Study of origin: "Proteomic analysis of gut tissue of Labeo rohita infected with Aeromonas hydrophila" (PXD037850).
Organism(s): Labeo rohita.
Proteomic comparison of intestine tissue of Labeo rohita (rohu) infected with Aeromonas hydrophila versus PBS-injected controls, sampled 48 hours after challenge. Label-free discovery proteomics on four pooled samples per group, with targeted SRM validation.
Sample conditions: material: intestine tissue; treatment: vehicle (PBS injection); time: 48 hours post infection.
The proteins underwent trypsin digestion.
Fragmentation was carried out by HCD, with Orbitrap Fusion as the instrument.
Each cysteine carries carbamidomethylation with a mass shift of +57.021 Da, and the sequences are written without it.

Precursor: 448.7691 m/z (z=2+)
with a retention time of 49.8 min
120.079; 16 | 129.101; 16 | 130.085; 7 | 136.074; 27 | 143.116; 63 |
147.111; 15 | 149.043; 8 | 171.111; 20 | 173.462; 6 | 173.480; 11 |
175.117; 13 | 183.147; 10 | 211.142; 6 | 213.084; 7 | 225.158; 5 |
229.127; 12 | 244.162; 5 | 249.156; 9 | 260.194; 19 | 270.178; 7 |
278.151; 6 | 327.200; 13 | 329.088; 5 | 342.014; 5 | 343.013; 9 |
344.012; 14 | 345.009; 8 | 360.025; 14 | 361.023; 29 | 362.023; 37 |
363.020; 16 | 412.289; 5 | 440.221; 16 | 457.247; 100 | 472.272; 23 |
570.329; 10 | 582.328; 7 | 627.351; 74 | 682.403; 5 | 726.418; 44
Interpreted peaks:
y(1)	175.117
y(4)	457.247
y(4)++	229.127
y(5)	570.329
y(6)	627.351
y(7)	726.418
b(2)	171.111
b(3)	270.178
b(4)	327.200
y(4)-NH3	440.221
a(2)	143.116
int LP-CO	183.147
int LP	211.142
Putative IDs:
* GIVGLPGQR, 99%
PTMs: none
Elemental formula: C39H69N13O11
Theoretical neutral mass: 895.5240 Da
Share of listed intensity explained: 54%
Backbone bonds with an ion: 5 of 8
Neutral mass: 895.524 Da
Residues the ladder does not order: G1-I2, P6-Q8